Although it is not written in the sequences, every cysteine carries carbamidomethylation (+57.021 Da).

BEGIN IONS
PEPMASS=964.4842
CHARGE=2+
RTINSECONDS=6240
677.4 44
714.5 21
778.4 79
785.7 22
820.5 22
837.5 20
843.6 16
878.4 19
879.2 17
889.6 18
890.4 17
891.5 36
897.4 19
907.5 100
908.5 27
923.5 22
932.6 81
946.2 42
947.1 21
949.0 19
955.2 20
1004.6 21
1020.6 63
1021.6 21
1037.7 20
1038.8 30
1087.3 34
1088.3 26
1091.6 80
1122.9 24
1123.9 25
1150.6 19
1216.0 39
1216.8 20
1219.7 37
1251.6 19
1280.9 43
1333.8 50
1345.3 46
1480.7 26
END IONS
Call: YGINFNQALETGGVM(ox)LGK (strong, 90%)
Calculated mass: 1926.9509 Da | Share of listed intensity explained: 50% | Protein: UPF0312 protein SAV2687 (SAV2687, Q99QV4) | Protein positions: 140-157 | Organism: Staphylococcus aureus | Stretches of unproven order: Y1-N4, G12-K18
Ions assigned: 677.4 y7, 778.4 y8, 820.5 b7-NH3, 837.5 b7, 891.5 b8-NH3, 907.5 y9, 908.5 b8, 1004.6 b9-NH3, 1020.6 y10, 1021.6 b9, 1091.6 y11, 1150.6 b10, 1219.7 y12, 1251.6 b11, 1333.8 y13, 1480.7 y14

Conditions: Organism of origin: Staphylococcus aureus subsp. aureus str. Newman. Enzyme used for proteolysis: trypsin. Precursors were fragmented using CID. Fragment masses are of low resolution, good to about 0.5 m/z.